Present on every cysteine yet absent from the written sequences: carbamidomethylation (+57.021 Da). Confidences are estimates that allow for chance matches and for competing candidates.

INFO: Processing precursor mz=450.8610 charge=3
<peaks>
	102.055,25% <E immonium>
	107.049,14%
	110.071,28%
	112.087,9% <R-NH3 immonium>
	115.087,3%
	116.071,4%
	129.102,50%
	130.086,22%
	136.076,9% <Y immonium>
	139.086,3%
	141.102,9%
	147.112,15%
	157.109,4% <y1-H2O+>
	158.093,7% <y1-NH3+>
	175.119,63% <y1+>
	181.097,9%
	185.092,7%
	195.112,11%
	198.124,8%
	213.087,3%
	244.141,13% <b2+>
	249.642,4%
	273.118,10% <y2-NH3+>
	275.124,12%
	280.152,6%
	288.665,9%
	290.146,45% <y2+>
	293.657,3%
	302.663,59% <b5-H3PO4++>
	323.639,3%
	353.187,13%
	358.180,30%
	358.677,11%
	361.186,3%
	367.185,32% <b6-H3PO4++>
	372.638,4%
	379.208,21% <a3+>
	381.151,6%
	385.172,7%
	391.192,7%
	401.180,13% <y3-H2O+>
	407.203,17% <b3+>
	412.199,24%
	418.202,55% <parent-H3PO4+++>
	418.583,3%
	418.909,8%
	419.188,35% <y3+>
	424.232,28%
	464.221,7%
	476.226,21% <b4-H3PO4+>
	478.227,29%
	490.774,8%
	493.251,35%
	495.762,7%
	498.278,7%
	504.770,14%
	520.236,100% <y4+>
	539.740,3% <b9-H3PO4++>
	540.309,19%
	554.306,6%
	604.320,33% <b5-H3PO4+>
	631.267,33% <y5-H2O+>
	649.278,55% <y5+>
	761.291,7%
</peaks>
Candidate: RSYS(ph)KETEDR
Conf.: 0.99
Next best: -
Mods: phosphorylation on S4 | Molecular formula: C51H84N17O24P | Neutral mass: 1349.561 Da

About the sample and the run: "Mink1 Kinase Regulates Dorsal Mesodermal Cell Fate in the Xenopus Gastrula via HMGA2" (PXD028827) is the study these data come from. Species of origin: Xenopus tropicalis. Sample details: material: whole embryo lysate, soluble fraction; genotype: mink1 crispant; treatment: Cas9 with mink1 sgRNA injection; time: stage 12. Instrument of acquisition: LTQ Orbitrap Elite.